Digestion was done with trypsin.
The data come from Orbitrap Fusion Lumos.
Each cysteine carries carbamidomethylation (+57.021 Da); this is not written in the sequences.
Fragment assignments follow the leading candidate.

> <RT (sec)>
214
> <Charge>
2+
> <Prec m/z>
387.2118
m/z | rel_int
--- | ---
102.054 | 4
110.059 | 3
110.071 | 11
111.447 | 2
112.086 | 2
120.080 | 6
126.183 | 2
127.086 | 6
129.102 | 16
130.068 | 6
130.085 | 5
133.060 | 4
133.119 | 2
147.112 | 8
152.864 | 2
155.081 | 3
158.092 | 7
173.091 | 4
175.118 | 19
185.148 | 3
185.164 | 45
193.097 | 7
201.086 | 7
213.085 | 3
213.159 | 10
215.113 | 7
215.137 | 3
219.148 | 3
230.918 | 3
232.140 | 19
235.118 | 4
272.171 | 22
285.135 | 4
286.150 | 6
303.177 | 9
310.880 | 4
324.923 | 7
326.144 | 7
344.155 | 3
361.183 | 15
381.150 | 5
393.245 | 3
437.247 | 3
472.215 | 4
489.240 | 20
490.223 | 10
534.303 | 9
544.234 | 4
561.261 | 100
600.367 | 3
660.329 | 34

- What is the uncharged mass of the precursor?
  That works out to 772.409 Da: (m/z − 1.00728) × 2.

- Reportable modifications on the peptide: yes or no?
  Modifications to report: none.

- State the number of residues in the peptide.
  The peptide is 7 residues long.

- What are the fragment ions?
  102.054 → E immonium
112.086 → R-NH3 immonium
158.092 → y1-NH3+
173.091 → int(AE-CO)
175.118 → y1+
185.164 → a2+
201.086 → int(AE)
213.159 → b2+
215.113 → y2-NH3+
232.140 → y2+
344.155 → y3-NH3+
361.183 → y3+
472.215 → y4-H2O+
490.223 → y4+
544.234 → y5-NH3+
561.261 → y5+
660.329 → y6+

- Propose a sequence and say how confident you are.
  IVAEEGR
Confidence: secure, 99%